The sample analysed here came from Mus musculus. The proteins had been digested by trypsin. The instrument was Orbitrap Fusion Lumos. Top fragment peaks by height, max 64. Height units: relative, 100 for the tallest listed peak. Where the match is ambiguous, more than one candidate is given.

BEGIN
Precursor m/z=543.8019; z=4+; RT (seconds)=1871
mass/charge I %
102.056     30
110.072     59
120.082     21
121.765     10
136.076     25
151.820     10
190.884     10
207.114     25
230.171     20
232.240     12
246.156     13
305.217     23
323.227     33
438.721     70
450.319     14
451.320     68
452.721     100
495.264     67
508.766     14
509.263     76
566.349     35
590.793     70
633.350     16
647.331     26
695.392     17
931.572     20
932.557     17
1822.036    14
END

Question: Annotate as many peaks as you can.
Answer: y1 at 451.320; y2 at 566.349; y3 at 695.392; b6(2+) at 452.721; b7(2+) at 509.263; b8(2+) at 590.793; b9(2+) at 647.331; immonium E at 102.056; immonium H at 110.072; immonium Y at 136.076; tag ion at 305.217

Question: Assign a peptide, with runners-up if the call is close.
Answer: (+304.21)-C(+57.02)SASGHLYILAEDK(+304.21) [good, 90%]

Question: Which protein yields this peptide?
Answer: Isoleucine--tRNA ligase, mitochondrial (Iars2, Q8BIJ6), residues 323 to 336.